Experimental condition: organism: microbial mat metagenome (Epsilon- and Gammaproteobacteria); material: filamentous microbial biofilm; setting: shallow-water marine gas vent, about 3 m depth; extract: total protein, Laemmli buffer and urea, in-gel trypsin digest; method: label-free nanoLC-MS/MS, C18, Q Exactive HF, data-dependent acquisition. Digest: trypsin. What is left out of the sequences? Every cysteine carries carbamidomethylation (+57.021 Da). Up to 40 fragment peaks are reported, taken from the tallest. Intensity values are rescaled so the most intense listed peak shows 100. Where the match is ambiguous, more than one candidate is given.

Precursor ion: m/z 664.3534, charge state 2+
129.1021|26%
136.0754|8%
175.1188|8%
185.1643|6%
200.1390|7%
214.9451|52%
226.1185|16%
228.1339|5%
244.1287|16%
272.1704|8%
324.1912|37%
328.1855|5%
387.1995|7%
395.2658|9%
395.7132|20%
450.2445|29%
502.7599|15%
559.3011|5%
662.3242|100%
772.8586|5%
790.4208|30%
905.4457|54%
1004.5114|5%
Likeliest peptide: [-17.0265]-QVLVDKPDFAGR (prob. 99%)
Modifications: cyclisation to pyroglutamate on the N-terminus | Theoretical neutral mass: 1326.6932 Da | Mass error: -0.7 ppm | Matched intensity: 70% | Bonds covered: 7 of 11 | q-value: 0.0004
What each peak is: y1 at 175.1188; y4 at 450.2445; y6 at 662.3242; y7 at 790.4208; y7 2+ at 395.7132; y8 at 905.4457; y9 at 1004.5114; y9 2+ at 502.7599; y10 2+ at 559.3011; b3 at 324.1912; y7-NH3 2+ at 387.1995; internal DK at 244.1287; internal LVD at 328.1855